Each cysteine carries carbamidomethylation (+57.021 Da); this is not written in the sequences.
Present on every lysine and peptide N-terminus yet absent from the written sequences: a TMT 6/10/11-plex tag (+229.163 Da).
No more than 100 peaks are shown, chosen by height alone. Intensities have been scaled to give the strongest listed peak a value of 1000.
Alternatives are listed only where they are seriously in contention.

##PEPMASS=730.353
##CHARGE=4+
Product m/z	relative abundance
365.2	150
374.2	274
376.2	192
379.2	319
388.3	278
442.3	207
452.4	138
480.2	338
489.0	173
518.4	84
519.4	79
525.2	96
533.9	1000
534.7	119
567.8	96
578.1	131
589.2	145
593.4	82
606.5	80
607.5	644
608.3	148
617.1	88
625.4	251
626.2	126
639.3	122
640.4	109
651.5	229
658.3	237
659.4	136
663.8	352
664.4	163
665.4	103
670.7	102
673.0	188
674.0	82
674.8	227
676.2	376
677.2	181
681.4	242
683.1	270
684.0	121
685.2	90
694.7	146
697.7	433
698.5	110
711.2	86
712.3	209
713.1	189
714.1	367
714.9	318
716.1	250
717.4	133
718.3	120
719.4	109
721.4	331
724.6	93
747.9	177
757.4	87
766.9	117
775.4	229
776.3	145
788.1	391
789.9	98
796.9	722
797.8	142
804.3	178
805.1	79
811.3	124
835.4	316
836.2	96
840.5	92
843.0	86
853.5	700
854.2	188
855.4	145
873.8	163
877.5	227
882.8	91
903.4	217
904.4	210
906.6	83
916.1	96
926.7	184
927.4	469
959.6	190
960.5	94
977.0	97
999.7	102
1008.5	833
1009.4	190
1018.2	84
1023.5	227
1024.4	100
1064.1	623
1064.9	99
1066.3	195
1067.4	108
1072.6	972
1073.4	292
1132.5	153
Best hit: VLM[Oxidation]SVQYFLEDVDCKQS[Phospho]M[Oxidation]R [very high]
Modifications: oxidation on M3, phosphorylation on S17 and oxidation on M18
Chemical formula: C117[13C]8H203N28[15N]2O41PS3
Explained intensity: 27%
Observed mass: 2917.383 Da
Stretches of unproven order: V1-L2, E10-V12, D13-K15, Q16-R19
Peak assignments: {"442.3": "b2", "589.2": "b3", "617.1": "y4", "663.8": "b9++", "676.2": "b4", "677.2": "b4 isotope", "775.4": "b5", "776.3": "b5 isotope", "796.9": "y10++", "835.4": "b12++", "853.5": "y11++", "903.4": "b6", "927.4": "y12++", "1008.5": "y13++", "1072.6": "y14++"}

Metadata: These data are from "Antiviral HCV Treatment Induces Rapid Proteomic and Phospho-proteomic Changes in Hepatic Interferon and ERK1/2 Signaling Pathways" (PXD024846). organism=Homo sapiens. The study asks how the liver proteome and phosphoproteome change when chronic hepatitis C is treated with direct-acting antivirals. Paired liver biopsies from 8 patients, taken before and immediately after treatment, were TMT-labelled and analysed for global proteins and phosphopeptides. Experimental condition: material: liver biopsy; clinical group: chronic hepatitis C virus infection; treatment: before and after direct-acting antiviral therapy mixed in TMT plex. Acquired on Orbitrap Fusion. Fragment m/z values are accurate only to about 0.5.